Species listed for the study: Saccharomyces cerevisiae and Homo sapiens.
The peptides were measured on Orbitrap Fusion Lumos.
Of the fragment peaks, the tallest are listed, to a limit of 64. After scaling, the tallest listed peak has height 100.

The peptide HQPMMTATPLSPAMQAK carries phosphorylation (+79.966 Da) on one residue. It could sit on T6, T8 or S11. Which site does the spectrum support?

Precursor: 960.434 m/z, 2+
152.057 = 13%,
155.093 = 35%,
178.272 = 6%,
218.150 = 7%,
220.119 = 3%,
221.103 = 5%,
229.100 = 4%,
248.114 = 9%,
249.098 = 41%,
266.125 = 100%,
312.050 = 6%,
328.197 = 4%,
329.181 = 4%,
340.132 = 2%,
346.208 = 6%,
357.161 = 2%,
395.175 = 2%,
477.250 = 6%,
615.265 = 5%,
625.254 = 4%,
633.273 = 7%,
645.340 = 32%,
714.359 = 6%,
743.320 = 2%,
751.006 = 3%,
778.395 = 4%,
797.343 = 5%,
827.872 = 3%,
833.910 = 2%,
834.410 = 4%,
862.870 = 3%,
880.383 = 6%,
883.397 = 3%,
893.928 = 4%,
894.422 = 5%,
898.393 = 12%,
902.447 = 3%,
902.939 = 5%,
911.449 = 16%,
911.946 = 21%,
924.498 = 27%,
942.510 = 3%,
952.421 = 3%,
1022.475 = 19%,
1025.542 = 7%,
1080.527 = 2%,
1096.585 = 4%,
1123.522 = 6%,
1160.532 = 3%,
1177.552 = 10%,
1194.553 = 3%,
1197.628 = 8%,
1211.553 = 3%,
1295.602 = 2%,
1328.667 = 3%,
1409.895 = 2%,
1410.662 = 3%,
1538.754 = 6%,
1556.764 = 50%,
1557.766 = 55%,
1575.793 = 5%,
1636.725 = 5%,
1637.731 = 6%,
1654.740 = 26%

Compatible with b8 at 898.393 and y9 at 1022.475: S11. Not compatible: T8. Modification at S11 explains b8 at 898.393, y9 at 1022.475 and y10 at 1123.522; modification at T6 does not. The modification is located at S11, i.e. HQPMMTATPLS[+79.9663]PAMQAK.

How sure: 99%
Labelled peaks:
218.150: y2
346.208: y3
477.250: y4
645.340: y6
1022.475: y9
1123.522: y10
1194.553: y11
1295.602: y12
1654.740: y15
827.872: y15^2+
266.125: b2
625.254: b5
797.343: b7
898.393: b8
328.197: y3-H2O
329.181: y3-NH3
714.359: y7-H3PO4
924.498: y9-H3PO4
1025.542: y10-H3PO4
1096.585: y11-H3PO4
1197.628: y12-H3PO4
1328.667: y13-H3PO4
1556.764: y15-H3PO4
1636.725: y15-H2O
883.397: y16-NH3^2+
248.114: b2-H2O
249.098: b2-NH3
880.383: b8-H2O
1177.552: b11-H3PO4
911.449: prec-H3PO4^2+
229.100: internal PM
357.161: internal QPM
633.273: internal PMMTAT
911.946: prec-H3PO4^2+ isotope
1557.766: y15-H3PO4 isotope
1637.731: y15-H2O isotope